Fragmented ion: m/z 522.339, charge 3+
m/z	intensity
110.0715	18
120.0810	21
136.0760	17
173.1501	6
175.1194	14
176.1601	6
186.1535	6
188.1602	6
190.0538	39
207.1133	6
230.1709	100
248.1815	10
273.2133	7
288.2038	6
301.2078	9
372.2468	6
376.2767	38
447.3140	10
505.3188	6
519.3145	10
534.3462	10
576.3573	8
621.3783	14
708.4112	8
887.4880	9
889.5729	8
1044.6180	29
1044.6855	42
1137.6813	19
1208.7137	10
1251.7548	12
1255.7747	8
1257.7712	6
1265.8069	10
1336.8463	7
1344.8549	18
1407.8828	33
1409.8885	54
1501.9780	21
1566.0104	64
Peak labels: y1 +K[TMT6plex] at 376.28, y2 +E at 505.32, y3 +A at 576.36, b1 +[TMT6plex]-A at 301.21, b2 +A at 372.25, b3 +F at 519.31, a1 at 273.21, Imm-F at 120.08, intact tag at 230.17
Assignment: [TMT6plex]-AAFIK[TMT6plex]AEK[TMT6plex]
How sure: fairly confident, 90%
Explained intensity: 28%; Bond coverage: 6 of 7; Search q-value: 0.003; Measured neutral mass: 1563.995 Da; Order not shown by the fragments: I4-K5

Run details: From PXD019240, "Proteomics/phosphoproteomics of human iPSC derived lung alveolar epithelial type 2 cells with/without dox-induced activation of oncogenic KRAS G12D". Sample origin: Homo sapiens. Experimental condition: strain: iPSC line with NKX2-1 GFP and SFTPC tdTomato reporters; material: iPSC-derived alveolar epithelial type 2 cells; genotype: doxycycline-inducible KRAS G12D in AAVS1; extract: whole proteome; tmt mix: doxycycline vs vehicle. Digestion of the proteins employed trypsin. MS/MS acquired on Q Exactive HF-X. Fragments with a clear isotope pattern were recalculated as singly charged ions.